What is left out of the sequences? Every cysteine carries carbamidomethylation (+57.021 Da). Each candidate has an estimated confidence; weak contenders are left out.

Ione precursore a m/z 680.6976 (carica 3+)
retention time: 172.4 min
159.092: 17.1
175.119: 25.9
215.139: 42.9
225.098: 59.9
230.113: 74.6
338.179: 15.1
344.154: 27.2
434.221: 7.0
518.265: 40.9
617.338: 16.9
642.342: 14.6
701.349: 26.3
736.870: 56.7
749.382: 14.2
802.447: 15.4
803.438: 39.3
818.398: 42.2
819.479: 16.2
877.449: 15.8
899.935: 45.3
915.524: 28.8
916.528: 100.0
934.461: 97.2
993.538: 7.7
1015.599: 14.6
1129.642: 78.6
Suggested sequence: SHLVKEIDALGGAMALATDK, probability 0.90
PTMs: none; Share of listed intensity explained: 23%; Bonds covered: 7 of 19; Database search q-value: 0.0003; Taxon: Pseudomonas putida; Measured neutral mass: 2039.071 Da
Marked peaks: {"y4": 434.22, "y7": 749.38, "y9": 877.45, "y10": 934.46, "b2": 225.10, "b3": 338.18, "b9": 993.54}

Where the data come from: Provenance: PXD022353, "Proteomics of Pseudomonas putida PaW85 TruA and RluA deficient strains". The sample derives from Pseudomonas putida KT2440. The sample: strain: PaW85 (KT2440 isogenic); material: whole cells; genotype: truA deletion; medium: M9 glucose + casamino acids; time: mid-log phase. Protease for the digest: trypsin. Spectrometer: LTQ Orbitrap XL.